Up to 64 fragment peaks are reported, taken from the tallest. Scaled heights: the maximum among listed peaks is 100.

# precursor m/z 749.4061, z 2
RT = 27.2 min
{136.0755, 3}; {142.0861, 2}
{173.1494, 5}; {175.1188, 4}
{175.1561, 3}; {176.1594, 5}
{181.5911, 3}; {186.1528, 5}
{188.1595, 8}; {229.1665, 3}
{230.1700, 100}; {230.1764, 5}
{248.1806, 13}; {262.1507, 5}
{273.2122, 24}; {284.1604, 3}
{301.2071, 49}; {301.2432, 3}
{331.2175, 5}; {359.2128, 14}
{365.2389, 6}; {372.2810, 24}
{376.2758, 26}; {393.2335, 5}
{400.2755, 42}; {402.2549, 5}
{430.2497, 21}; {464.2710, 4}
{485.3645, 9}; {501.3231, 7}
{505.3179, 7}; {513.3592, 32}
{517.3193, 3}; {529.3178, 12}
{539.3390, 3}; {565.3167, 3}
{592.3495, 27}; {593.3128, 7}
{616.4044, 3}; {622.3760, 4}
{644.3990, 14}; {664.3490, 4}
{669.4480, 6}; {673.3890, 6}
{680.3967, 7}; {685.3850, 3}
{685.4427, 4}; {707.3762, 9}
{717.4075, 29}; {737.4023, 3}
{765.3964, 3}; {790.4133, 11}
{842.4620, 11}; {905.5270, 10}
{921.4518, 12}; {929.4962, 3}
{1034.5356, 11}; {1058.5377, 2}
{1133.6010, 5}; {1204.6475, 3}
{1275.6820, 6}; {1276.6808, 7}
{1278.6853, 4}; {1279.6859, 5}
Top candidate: [+229.1629]-AVLMM[+15.9949]DSEK[+229.1629], probability 0.98
Elemental formula: C58[13C]8H114N12[15N]2O20S2; Error: -0.5 ppm; Bond coverage: 8 of 8; Precursor neutral mass: 1496.798 Da; Stretches of unproven order: none
What each peak is:
| m/z | ion |
|---|---|
| 230.1700 | intact tag |
| 273.2122 | a1 |
| 301.2071 | b1 |
| 372.2810 | a2 |
| 376.2758 | y1 |
| 400.2755 | b2 |
| 485.3645 | a3 |
| 505.3179 | y2 |
| 513.3592 | b3 |
| 592.3495 | y3 |
| 616.4044 | a4 |
| 644.3990 | b4 |
| 707.3762 | y4 |
| 717.4075 | p-CH4SO^2+ |
| 790.4133 | y5-CH4SO |
| 842.4620 | b6-CH4SO |
| 921.4518 | y6-CH4SO |
| 929.4962 | b7-CH4SO |
| 1034.5356 | y7-CH4SO |
| 1058.5377 | b8-CH4SO |
| 1133.6010 | y8-CH4SO |

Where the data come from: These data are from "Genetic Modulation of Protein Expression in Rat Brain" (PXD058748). Sample origin: Rattus norvegicus. Experimental condition: material: whole brain. The protein sample was treated with trypsin for digestion. Setup: Orbitrap Fusion, HCD.